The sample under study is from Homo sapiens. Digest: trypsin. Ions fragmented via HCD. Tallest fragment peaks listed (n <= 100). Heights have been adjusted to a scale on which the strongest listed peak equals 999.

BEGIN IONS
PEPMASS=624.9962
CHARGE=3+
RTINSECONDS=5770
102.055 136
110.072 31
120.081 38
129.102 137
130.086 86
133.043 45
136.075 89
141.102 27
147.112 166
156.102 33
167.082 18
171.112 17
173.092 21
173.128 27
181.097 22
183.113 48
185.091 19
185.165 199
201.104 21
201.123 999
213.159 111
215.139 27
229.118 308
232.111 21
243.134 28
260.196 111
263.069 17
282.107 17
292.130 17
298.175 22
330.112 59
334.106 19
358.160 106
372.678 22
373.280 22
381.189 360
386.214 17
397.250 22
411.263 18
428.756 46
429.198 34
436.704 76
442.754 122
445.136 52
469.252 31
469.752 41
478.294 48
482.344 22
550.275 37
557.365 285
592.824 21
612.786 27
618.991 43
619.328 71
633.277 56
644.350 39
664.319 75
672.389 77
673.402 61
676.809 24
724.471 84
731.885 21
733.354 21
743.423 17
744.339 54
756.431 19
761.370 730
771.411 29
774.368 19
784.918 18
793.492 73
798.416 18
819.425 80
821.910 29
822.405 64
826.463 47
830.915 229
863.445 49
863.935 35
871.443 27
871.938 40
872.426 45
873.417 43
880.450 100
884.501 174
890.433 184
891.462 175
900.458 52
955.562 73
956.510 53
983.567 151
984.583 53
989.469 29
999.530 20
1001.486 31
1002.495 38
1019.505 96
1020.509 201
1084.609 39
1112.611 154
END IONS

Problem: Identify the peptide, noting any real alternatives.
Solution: IVLRLEC[+57.0215]VEPNC[+57.0215]RSK - very strong

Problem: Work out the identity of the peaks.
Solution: y1 at 147.11; y4 at 550.28; y5 at 664.32; y6 at 761.37; y6^2+ at 381.19; y12^2+ at 774.37; y13^2+ at 830.92; y14^2+ at 880.45; b2 at 213.16; b4 at 482.34; b6 at 724.47; b7 at 884.50; b7^2+ at 442.75; b8 at 983.57; b9 at 1112.61; b14^2+ at 863.94; y1-18 at 129.10; y1-17 at 130.09; y6-17 at 744.34; y6-17^2+ at 372.68; y7-18^2+ at 436.70; y13-18^2+ at 821.91; y13-17^2+ at 822.41; y14-18^2+ at 871.44; y14-17^2+ at 871.94; a2 at 185.17; a9 at 1084.61; precursor-18^3+ at 618.99; internal VE-28 at 201.12; internal LE-28 at 215.14; internal VE at 229.12; internal LE at 243.13; E immonium at 102.06; C(cam) immonium at 133.04; precursor-18^3+ M+1 at 619.33

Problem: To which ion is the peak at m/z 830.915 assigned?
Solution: mz=830.915; ion=y13^2+; description=the last 13 residues (LRLECVEPNCRSK), charge 2+

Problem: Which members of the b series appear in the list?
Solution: b2, b4, b6, b7, b8, b9 and b14.